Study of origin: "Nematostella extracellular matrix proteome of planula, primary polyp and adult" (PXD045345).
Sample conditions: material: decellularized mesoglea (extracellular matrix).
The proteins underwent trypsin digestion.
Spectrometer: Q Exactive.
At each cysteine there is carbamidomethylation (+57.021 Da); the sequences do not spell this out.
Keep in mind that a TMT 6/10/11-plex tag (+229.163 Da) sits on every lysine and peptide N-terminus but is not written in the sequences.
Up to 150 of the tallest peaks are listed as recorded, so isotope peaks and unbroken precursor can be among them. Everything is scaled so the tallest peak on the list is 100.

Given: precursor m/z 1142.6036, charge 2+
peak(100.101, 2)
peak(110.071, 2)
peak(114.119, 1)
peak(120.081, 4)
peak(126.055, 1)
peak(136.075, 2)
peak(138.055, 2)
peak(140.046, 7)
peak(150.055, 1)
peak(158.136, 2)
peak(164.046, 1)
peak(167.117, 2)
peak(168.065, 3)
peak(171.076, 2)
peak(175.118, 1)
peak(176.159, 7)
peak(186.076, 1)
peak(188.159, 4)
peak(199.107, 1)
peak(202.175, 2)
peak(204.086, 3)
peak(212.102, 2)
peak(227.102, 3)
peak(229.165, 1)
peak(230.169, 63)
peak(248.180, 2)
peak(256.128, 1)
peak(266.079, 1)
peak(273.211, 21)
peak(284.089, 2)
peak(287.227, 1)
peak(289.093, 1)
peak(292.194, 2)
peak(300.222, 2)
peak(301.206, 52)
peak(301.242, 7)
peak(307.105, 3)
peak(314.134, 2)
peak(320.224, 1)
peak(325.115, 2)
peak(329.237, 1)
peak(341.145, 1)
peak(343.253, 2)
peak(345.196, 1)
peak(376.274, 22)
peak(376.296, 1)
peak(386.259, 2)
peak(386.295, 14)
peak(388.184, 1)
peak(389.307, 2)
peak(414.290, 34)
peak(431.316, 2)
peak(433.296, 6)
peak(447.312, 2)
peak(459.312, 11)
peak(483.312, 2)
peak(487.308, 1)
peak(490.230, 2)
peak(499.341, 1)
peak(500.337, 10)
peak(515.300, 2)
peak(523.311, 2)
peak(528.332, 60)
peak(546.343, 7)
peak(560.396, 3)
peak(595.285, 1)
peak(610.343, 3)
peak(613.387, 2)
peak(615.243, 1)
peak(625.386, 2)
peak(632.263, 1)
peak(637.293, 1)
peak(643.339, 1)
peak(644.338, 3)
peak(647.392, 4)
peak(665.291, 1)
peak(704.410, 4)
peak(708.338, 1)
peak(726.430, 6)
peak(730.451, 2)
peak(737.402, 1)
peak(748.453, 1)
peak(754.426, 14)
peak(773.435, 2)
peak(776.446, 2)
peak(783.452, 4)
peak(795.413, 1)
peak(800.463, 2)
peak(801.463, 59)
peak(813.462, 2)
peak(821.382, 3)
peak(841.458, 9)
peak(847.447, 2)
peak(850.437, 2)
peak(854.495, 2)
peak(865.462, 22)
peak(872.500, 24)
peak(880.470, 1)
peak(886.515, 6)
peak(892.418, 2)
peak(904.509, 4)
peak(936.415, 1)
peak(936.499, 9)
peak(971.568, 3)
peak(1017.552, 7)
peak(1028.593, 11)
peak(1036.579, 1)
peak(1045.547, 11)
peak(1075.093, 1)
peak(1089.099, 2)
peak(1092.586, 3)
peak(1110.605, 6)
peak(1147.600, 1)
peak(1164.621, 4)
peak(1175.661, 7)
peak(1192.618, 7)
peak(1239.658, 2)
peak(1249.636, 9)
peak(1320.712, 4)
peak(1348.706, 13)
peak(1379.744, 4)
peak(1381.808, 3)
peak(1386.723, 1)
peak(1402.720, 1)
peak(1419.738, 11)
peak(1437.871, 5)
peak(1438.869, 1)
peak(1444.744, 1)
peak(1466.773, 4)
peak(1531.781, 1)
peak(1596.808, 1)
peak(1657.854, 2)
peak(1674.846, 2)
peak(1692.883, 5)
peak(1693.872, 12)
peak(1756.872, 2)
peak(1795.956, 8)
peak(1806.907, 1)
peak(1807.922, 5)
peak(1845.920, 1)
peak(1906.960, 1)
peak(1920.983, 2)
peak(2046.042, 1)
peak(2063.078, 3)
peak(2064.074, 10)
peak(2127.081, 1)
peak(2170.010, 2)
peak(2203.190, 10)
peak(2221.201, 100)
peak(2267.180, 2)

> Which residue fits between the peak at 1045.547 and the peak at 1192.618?
They sit 147.071 apart, and that matches phenylalanine (F) (residue mass 147.068).

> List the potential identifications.
AINPESGFFGVAPGTSM[Oxidation]K
Assignment confidence: near certain, 99%

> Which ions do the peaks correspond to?
120.081 (imm. F); 199.107 (internal PE-CO); 212.102 (internal NP); 227.102 (internal PE); 230.169 (whole tag); 256.128 (internal PGT); 273.211 (a1); 301.206 (b1); 314.134 (internal PES); 341.145 (internal NPE); 376.274 (y1); 386.295 (a2); 414.290 (b2); 459.312 (y2-CH4SO); 500.337 (a3); 523.311 (y2); 528.332 (b3); 546.343 (y3-CH4SO); 610.343 (y3); 625.386 (b4); 647.392 (y4-CH4SO); 665.291 (internal PESGFF); 704.410 (y5-CH4SO); 726.430 (a5); 737.402 (b5-NH3); 754.426 (b5); 801.463 (y6-CH4SO); 813.462 (a6); 841.458 (b6); 847.447 (y6-H2O); 865.462 (y6); 872.500 (y7-CH4SO); 880.470 (b7-H2O); 936.499 (y7); 971.568 (y8-CH4SO); 1017.552 (y8-H2O); 1028.593 (y9-CH4SO); 1045.547 (b8); 1092.586 (y9); 1110.605 (p-CH4SO 2+); 1164.621 (a9); 1175.661 (y10-CH4SO); 1192.618 (b9); 1239.658 (y10); 1249.636 (b10); 1320.712 (a11); 1348.706 (b11); 1379.744 (y12-CH4SO); 1386.723 (y11); 1402.720 (b12-NH3); 1419.738 (b12); 1466.773 (y13-CH4SO); 1692.883 (y15-CH4SO); 1756.872 (y15); 1806.907 (y16-CH4SO)

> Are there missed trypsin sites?
None.

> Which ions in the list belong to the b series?
b1, b2, b3, b4, b5, b6, b8, b9, b10, b11 and b12.